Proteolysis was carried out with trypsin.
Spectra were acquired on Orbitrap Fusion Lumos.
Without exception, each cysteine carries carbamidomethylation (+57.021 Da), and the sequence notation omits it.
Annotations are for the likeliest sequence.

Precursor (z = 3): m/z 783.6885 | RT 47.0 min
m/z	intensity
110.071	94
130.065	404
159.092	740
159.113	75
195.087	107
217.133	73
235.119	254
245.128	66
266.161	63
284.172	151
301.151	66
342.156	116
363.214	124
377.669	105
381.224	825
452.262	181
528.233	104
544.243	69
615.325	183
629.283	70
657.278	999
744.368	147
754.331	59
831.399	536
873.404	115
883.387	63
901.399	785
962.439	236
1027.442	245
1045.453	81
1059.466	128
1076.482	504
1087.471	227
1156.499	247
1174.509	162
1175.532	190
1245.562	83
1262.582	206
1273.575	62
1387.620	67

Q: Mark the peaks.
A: y2 at 284.172 | y3 at 381.224 | y4 at 452.262 | y5 at 615.325 | y6 at 744.368 | y7 at 831.399 | y8 at 962.439 | y9 at 1076.482 | y11 at 1262.582 | b2 at 195.087 | b3 at 342.156 | b4 at 528.233 | b5 at 657.278 | b6 at 754.331 | b6(2+) at 377.669 | b7 at 901.399 | b8 at 1087.471 | b8(2+) at 544.243 | b9 at 1174.509 | b10 at 1273.575 | b11 at 1387.620 | y2-H2O at 266.161 | y3-H2O at 363.214 | y9-NH3 at 1059.466 | y11-NH3 at 1245.562 | b7-H2O at 883.387 | b9-H2O at 1156.499 | a5 at 629.283 | a7 at 873.404 | internal-PF-CO at 217.133 | internal-PH at 235.119 | internal-PF at 245.128 | internal-SVN at 301.151 | immonium H at 110.071 | immonium W at 159.092

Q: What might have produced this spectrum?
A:
  HGFWEPFWSVNMSEYAPHK, probability 0.99

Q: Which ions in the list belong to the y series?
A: y2, y3, y4, y5, y6, y7, y8, y9 and y11.

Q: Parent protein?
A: Porin (CTM58_05510, A0A2M8TUI8), residues 189 to 207 (not unique: other genes encoding it, 13).

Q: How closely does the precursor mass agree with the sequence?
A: A theoretical m/z of 783.6897 puts the error at -1.5 ppm.